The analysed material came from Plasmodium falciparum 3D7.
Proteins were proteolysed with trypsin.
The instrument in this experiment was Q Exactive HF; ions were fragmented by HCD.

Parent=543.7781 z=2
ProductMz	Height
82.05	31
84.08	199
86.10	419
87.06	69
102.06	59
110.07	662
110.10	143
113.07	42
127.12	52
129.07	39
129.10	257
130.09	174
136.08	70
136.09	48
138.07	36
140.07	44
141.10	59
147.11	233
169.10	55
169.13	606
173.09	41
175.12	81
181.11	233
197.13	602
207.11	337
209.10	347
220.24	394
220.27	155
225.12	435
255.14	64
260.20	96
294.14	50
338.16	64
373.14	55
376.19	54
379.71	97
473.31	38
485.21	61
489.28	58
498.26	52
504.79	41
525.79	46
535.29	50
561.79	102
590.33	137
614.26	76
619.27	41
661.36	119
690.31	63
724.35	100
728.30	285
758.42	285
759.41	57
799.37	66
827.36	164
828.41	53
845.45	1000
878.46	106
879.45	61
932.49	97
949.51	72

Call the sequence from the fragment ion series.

Precursor neutral mass is 1085.542 Da (m/z 543.7781, charge state 2+).

y ladder as read from the C-terminus, with water plus a proton (19.018) as the base:
y1 147.11: +128.09 = K
y2 260.20: +113.09 = L/I
y4 473.31: +213.11 = perhaps G + R, or N + V (order unknown)
y 878.46: +405.15 = a gap that this step does not resolve
y 949.51: +71.05 = A
End of the y ladder to MH+: 137.04 = H

b ions read from the N-terminal end; the starting point is a proton (1.007):
b2 209.10: +208.09 = perhaps A + H (order unknown)
b4 485.21: +276.11 = perhaps E + F (order unknown)
b5 614.26: +129.05 = E
b6 728.30: +114.04 = N
b7 827.36: +99.06 = V
Between the last b ion and the whole peptide (MH+ - H2O): 241.18 = perhaps K + L/I (order unknown)

So far the sequence reads HA<276.11>ENVLK, with masses in place of the unread parts. L stands for leucine or isoleucine, which have the same mass.

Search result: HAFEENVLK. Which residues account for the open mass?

FE accounts for the 276.11 gap (calc. 276.111).
Its calculated mass is 1085.551 Da, and the precursor gives 1085.542.

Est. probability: 0.90
Explained peaks:
| m/z | ion |
|---|---|
| 84.08 | imm. K-NH3 |
| 86.10 | imm. L/I |
| 87.06 | imm. N |
| 102.06 | imm. E |
| 110.07 | imm. H |
| 129.10 | y1-H2O |
| 130.09 | y1-NH3 |
| 147.11 | y1 |
| 181.11 | a2 |
| 209.10 | b2 |
| 260.20 | y2 |
| 338.16 | b3-H2O |
| 373.14 | EEN internal |
| 473.31 | y4 |
| 485.21 | b4 |
| 614.26 | b5 |
| 728.30 | b6 |
| 799.37 | a7 |
| 827.36 | b7 |
| 878.46 | y7 |
| 932.49 | y8-NH3 |
| 949.51 | y8 |